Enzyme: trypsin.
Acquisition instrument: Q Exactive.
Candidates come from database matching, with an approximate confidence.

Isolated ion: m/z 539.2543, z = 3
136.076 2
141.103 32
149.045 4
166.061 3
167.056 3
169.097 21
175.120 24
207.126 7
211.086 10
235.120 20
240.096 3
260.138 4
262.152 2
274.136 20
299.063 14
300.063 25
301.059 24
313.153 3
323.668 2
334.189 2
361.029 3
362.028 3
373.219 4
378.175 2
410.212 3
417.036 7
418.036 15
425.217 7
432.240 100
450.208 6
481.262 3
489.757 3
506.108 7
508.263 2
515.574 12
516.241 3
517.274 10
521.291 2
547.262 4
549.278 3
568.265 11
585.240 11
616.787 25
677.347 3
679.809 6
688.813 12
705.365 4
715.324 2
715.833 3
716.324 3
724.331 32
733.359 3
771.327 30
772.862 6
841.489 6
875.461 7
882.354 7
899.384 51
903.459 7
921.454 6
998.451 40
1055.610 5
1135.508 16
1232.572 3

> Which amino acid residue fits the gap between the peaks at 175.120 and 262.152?
For a gap of 87.032, the match is serine (S), with residue mass 87.032.

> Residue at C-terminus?
R = arginine.

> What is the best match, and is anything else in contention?
APAGSPHVQWC[Carbamidomethyl]YSR (confidence 99%)

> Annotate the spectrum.
136.076: imm Y; 141.103: a(2)+; 169.097: b(2)+; 175.120: y(1)+; 207.126: int PH-CO; 235.120: int PH; 262.152: y(2)+; 313.153: int PAGS; 334.189: int PHV; 425.217: y(3)+; 515.574: y(13)+++; 547.262: int PAGSPH; 568.265: y(8)++; 585.240: y(4)+; 616.787: y(9)++; 679.809: y(11)-H2O++; 688.813: y(11)++; 715.324: y(12)-H2O++; 724.331: y(12)++; 771.327: y(5)+; 772.862: y(13)++; 882.354: y(6)-NH3+; 899.384: y(6)+; 998.451: y(7)+; 1135.508: y(8)+; 1232.572: y(9)+